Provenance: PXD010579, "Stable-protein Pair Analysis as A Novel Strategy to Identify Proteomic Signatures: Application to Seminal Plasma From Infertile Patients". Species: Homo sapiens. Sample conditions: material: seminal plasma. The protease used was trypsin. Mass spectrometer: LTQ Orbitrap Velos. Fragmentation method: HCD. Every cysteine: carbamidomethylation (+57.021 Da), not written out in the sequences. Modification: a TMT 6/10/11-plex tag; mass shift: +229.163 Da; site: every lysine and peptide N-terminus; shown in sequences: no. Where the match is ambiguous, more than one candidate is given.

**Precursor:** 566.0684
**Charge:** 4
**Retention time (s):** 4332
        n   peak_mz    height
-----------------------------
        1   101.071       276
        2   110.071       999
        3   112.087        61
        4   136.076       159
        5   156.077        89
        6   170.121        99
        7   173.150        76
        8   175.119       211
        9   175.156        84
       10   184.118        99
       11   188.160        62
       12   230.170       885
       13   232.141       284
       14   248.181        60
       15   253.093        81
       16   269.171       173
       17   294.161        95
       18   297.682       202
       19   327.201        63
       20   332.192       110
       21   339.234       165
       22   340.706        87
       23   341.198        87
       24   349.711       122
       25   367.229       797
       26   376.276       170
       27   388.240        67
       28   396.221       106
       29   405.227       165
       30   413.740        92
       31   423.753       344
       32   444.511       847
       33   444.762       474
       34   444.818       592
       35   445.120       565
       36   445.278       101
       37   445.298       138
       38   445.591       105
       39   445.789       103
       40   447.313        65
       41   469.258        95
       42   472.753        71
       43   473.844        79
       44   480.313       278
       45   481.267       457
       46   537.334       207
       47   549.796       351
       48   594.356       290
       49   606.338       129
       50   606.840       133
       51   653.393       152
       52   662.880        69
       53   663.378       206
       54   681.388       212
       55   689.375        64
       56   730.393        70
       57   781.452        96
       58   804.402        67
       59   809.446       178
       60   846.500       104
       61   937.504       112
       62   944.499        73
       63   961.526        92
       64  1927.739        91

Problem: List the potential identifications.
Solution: HLGGSQQLLHN[Deamidated]KQEGR
Posterior probability: 0.99

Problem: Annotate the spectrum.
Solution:
110.071	immonium H
230.170	tag ion
367.229	b1
481.267	y6++
549.796	y7++
423.753	y5++
594.356	b4
232.141	y2
480.313	b2
101.071	immonium Q
681.388	b5
175.119	y1
537.334	b3
663.378	b5-H2O
297.682	b4++
809.446	b6
269.171	b3++
339.234	a1
405.227	b6++
653.393	a5
606.840	y8++ iso1
606.338	y8++
937.504	b7
332.192	b5-H2O++
396.221	b6-H2O++
846.500	y5
184.118	b1++
781.452	a6
469.258	b7++
961.526	y6
341.198	b5++
253.093	internal-HN[Deamidated]
944.499	y6-NH3
472.753	y6-NH3++
730.393	internal-N[Deamidated]KQE
662.880	y9++
112.087	immonium R-NH3

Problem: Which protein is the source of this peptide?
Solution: Semenogelin-1 (SEMG1, P04279), residues 99 to 114.